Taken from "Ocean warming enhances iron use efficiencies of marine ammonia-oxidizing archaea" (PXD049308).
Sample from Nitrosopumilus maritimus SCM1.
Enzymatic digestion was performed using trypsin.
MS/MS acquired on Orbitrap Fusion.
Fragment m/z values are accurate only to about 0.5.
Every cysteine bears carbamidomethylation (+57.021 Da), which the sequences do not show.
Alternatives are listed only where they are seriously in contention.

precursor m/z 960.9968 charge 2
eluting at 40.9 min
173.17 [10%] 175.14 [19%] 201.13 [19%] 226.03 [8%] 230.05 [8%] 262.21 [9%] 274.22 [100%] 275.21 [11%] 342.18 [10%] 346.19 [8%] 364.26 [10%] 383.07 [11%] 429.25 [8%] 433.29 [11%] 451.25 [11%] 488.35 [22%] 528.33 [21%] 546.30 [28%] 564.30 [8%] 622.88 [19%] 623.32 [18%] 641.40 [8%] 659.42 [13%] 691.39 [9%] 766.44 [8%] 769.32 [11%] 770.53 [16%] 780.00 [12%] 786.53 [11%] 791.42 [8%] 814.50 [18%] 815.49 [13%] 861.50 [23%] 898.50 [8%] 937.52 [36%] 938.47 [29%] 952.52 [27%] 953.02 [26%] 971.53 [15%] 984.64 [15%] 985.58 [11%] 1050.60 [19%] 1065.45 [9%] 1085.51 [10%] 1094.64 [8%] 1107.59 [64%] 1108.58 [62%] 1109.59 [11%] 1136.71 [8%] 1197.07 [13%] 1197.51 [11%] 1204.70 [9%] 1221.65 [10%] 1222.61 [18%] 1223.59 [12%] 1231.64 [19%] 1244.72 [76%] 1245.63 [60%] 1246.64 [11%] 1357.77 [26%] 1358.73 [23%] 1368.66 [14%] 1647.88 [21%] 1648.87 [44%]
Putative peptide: TVYSLLHGLGNYDVDVR, probability 0.99
PTMs: none
Monoisotopic mass: 1919.9741 Da
Precursor error: +2.6 ppm
Explained intensity: 53%
Bond coverage: 12 of 16
From protein: Aspartate carbamoyltransferase catalytic subunit (pyrB, A9A2Q5)
Location: 169-185
Measured neutral mass: 1919.979 Da
Annotated peaks:
173.17 a2+
175.14 y1+
201.13 b2+
274.22 y2+
346.19 b3-H2O+
364.26 b3+
433.29 b4-H2O+
451.25 b4+
488.35 y4+
546.30 b5-H2O+
564.30 b5+
622.88 y11++
659.42 b6-H2O+
766.44 y6+
786.53 a7+
814.50 b7+
937.52 y8+
984.64 b9+
985.58 b9+ isotope
1050.60 y9+
1107.59 y10+
1244.72 y11+
1245.63 y11+ isotope
1357.77 y12+
1358.73 y12+ isotope
1647.88 b15+